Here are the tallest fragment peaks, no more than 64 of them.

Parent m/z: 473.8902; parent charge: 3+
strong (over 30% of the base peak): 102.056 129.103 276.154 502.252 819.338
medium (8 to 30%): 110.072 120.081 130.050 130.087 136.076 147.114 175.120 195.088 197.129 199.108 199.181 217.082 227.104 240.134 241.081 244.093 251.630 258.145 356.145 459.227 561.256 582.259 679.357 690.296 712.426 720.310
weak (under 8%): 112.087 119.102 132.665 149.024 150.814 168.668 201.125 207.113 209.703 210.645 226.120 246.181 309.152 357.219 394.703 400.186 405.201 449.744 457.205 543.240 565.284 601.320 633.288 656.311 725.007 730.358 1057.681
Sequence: KETDSEEVPEEK (confidence 99%)
Elemental formula: C58H94N14O27 | Explained intensity: 56% | Backbone bonds with an ion: 8 of 11 | Neutral mass: 1418.649 Da | Stretches of unproven order: K1-E2, T3-S5
Peak labels:
immonium E 102.056
y1-H2O 129.103
y1-NH3 130.087
y1 147.114
b2-H2O 240.134
y4²⁺ 251.630
b2 258.145
y2 276.154
internal PEE 356.145
y3 405.201
y4 502.252
b5-H2O 543.240
b5 561.256
y5 601.320
b6 690.296
y6 730.358
b7 819.338

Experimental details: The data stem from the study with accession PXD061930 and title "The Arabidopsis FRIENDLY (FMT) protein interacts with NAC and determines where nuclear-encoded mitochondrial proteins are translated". The biological source of the sample is Arabidopsis thaliana. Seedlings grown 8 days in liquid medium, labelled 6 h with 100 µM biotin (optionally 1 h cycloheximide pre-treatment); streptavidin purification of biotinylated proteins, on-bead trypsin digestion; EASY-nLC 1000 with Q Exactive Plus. Sample conditions: material: seedlings; time: 8 days growth, 6 h biotin labelling; medium: liquid medium; extract: streptavidin-purified biotinylated proteins, on-bead trypsin digest. Digestion enzyme: trypsin. For these measurements the instrument was Q Exactive Plus.